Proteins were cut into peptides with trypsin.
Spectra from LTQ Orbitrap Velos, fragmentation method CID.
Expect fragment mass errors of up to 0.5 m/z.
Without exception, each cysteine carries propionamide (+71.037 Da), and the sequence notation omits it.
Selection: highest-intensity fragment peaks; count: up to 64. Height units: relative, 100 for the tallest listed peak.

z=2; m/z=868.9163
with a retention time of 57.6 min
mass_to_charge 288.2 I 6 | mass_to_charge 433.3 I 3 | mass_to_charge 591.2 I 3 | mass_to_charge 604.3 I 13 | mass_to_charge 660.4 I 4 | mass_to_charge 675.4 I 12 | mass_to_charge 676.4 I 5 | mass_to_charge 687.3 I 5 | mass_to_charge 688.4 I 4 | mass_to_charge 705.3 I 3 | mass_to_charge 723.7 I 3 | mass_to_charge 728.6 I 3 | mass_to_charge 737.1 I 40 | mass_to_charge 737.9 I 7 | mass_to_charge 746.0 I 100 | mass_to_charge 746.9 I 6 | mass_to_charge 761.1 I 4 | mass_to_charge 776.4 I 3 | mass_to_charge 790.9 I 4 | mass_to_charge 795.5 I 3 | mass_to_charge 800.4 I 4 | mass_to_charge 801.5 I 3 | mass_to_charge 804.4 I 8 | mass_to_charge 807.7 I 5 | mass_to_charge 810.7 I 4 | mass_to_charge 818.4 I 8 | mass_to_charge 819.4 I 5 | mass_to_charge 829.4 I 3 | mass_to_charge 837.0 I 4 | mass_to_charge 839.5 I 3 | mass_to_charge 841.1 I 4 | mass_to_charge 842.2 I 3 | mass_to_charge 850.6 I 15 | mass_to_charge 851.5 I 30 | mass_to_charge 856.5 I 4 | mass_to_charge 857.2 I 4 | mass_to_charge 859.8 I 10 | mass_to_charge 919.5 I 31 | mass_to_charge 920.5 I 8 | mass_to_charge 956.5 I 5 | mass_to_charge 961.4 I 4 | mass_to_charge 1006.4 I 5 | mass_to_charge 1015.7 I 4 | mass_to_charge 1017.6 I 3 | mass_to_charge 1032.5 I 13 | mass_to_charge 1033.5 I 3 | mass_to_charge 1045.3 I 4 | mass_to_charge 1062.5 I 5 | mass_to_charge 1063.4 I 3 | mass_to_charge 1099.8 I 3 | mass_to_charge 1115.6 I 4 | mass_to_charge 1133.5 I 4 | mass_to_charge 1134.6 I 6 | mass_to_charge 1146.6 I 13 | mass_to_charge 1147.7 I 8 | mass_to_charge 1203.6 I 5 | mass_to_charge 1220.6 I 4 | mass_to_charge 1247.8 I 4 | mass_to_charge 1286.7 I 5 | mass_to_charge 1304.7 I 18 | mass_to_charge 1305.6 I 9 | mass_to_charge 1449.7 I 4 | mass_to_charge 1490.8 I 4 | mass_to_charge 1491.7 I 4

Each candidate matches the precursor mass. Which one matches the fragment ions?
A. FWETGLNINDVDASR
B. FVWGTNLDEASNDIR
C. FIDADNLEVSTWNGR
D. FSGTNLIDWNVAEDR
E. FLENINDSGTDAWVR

B (FVWGTNLDEASNDIR). In terms of matched b and y ions, the counts are 3 for A, 20 for B, 4 for C, 3 for D and 3 for E.

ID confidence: 99%
Interpreted peaks:
288.2 → y2
433.3 → b3
591.2 → b5
604.3 → y5
675.4 → y6
676.4 → y6 isotope
687.3 → b6-H2O
705.3 → b6
737.1 → y13-H2O^2
746.0 → y13^2
795.5 → y14^2
800.4 → b7-H2O
804.4 → y7
818.4 → b7
819.4 → b7 isotope
859.8 → precursor-H2O^2
919.5 → y8
920.5 → y8 isotope
1032.5 → y9
1033.5 → y9 isotope
1062.5 → b9
1063.4 → b9 isotope
1115.6 → b10-H2O
1133.5 → b10
1146.6 → y10
1147.7 → y10 isotope
1203.6 → b11-NH3
1220.6 → b11
1304.7 → y12
1305.6 → y12 isotope
1449.7 → b13
1490.8 → y13
1491.7 → y13 isotope